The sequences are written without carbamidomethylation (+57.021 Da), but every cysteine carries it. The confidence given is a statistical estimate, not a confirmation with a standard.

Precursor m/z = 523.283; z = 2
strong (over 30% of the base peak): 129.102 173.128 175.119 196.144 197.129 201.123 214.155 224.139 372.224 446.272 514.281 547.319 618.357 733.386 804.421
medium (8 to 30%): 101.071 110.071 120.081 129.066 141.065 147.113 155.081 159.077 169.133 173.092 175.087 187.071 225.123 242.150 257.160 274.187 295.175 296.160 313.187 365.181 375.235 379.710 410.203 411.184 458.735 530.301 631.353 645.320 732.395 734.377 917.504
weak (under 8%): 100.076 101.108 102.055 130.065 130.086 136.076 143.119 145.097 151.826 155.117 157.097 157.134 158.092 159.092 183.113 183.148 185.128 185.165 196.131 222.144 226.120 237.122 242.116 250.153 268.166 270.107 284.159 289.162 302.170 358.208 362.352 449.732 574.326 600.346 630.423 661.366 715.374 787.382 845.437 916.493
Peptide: QLADATATVR
Conf.: very strong, 99%
Modifications: none
Calculated monoisotopic mass: 1044.5564 Da
Bond coverage: 9 of 9
Measured neutral mass: 1044.551 Da
Cleavage: one end was not made by the enzyme
Stretches of unproven order: none
Ions assigned: a1 (101.071) | int AT-28 (145.097) | int AT-18 (155.081) | int LA-28 (157.134) | y1-17 (158.092) | int AD-28 (159.077) | int AT (173.092) | int TV-28 (173.128) | y1 (175.119) | int TV-18 (183.113) | int LA (185.128) | int AD (187.071) | int TV (201.123) | a2 (214.155) | b2-18 (224.139) | b2-17 (225.123) | b2 (242.150) | y2-17 (257.160) | y2 (274.187) | b3-18 (295.175) | b3-17 (296.160) | b3 (313.187) | y3-17 (358.208) | y3 (375.235) | b4-18 (410.203) | b4-17 (411.184) | y4 (446.272) | prec-18^2 (514.281) | y5 (547.319) | y6-18 (600.346) | y6 (618.357) | y7-18 (715.374) | y7 (733.386) | y8 (804.421) | y9 (917.504)

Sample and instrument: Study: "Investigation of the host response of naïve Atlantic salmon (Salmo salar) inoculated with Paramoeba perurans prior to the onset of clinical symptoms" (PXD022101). The biological material was derived from Salmo salar. Recorded for this sample: material: blood serum. Enzymatic digestion was performed using trypsin. Measured on Q Exactive (HCD).